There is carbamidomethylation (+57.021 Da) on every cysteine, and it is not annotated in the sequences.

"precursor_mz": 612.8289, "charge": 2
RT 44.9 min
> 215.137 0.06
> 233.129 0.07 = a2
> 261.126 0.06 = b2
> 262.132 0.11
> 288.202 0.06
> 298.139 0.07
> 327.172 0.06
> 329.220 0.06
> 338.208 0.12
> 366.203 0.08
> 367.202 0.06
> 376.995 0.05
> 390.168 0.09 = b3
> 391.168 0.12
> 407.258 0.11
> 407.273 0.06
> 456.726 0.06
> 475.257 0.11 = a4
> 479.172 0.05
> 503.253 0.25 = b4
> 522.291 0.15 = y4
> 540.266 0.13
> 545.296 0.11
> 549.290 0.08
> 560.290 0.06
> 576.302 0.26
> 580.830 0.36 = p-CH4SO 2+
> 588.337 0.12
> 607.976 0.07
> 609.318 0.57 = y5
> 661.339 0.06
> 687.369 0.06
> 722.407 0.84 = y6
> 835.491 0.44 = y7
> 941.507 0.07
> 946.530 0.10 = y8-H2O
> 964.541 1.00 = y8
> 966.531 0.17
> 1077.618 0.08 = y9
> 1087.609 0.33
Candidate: M(ox)IEILSDFLK 99%
Elemental formula: C56H93N11O17S
Cleavages seen: 6 of 9
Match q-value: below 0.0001
From protein: GT1-family glycosyltransferase (CCNA_00469, A0A0H3C3T2)
Neutral mass: 1223.643 Da
Order taken from the database: D7-K10

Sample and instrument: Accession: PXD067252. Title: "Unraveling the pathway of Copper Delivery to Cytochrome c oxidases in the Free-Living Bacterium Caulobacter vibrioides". Sample origin: Caulobacter vibrioides NA1000. Sample conditions: strain: NA1000; material: whole cells. Protein digestion was performed with trypsin. Mass spectrometer: timsTOF Pro.